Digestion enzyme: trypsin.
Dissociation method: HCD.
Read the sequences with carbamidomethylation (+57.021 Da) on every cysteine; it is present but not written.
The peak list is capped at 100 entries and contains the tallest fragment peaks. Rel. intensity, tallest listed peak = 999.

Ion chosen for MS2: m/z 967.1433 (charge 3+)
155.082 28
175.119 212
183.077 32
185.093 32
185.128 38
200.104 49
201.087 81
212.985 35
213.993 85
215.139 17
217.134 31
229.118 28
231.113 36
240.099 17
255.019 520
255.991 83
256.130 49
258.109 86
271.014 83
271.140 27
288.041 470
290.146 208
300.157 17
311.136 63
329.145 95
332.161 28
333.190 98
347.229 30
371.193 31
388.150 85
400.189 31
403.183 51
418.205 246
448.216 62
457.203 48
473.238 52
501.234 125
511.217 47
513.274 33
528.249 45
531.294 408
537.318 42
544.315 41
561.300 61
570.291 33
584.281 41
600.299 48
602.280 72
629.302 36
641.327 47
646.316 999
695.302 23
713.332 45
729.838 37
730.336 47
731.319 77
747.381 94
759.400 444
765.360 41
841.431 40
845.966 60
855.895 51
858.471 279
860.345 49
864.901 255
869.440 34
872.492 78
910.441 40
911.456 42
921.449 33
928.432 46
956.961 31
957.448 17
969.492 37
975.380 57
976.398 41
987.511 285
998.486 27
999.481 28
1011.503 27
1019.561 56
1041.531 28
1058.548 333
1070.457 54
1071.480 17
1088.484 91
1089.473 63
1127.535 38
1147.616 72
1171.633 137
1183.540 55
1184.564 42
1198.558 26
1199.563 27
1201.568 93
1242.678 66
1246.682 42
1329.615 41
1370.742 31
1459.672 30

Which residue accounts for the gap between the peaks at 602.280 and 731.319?
The match is glutamate (E): gap 129.039, residue mass 129.043.

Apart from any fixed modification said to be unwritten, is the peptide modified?
No modifications to list.

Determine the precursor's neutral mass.
M = (m/z − 1.00728) × 3 = 2898.408 Da.

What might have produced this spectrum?
1) TTAEQAEEDLLQEAQALAEVLDLQDR 0.99

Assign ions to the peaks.
175.119,y1
183.077,internal AE-H2O
185.093,b2-H2O
185.128,internal AL
200.104,internal QA
201.087,internal AE
229.118,internal DL
240.099,internal EQ-H2O
256.130,b3-H2O
258.109,internal EQ
271.140,internal AQA
290.146,y2
300.157,internal AEV
311.136,internal AEQ-H2O
329.145,internal AEQ
371.193,y6-H2O^2+
400.189,y3-H2O
403.183,b4
418.205,y3
457.203,internal QEAQ
513.274,y4-H2O
531.294,y4
602.280,b6
646.316,y5
731.319,b7
759.400,y6
841.431,y7-NH3
858.471,y7
969.492,y8-H2O
975.380,b9
987.511,y8
1041.531,y9-NH3
1058.548,y9
1070.457,b10-H2O
1088.484,b10
1171.633,y10
1183.540,b11-H2O
1201.568,b11
1242.678,y11
1329.615,b12
1370.742,y12

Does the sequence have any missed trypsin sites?
There are none.

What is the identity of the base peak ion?
Ion: y5. m/z: 646.316. Corresponds to the last 5 residues (DLQDR), charge 1+.